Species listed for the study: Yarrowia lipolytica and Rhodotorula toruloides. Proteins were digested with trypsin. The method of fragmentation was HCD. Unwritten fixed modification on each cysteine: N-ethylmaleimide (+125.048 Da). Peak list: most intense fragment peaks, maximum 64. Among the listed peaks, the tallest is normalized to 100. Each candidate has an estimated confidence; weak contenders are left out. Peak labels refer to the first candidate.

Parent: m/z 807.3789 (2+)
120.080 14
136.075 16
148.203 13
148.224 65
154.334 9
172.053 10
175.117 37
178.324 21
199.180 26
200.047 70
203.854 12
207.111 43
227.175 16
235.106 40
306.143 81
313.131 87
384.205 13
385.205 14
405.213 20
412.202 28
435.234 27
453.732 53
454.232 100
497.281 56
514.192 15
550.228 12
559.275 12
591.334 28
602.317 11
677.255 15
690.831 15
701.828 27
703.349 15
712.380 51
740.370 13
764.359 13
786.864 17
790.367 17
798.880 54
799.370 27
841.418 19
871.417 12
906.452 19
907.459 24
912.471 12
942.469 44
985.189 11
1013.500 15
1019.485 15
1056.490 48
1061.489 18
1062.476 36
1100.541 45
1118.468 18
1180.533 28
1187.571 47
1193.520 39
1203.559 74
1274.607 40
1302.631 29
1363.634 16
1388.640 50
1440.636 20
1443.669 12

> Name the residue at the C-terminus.
Arginine (R).

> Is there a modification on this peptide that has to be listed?
None.

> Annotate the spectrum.
y1 +R 175.117
y3 +PY 435.234
y4 +R 591.334
y6 +WE 906.452
y6++ 453.732
b2 +SF 235.106
b3 +A 306.143
b4 +V 405.213
y5-NH3 703.349
y8-NH3 1061.489
a2 207.111
Imm-F 120.080
Imm-Y 136.075

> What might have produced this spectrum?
{"SFAVMGDWERPYR": "confident, 99%"}
Probable second peptide in the scan: ILNSSSATEPCLVR (2+, m/z 807.91): b2 227.175, y5 712.380, y6 841.418, y7 942.469, y8 1013.500, y9 1100.541, y10 1187.571, y11 1274.607, y12 1388.640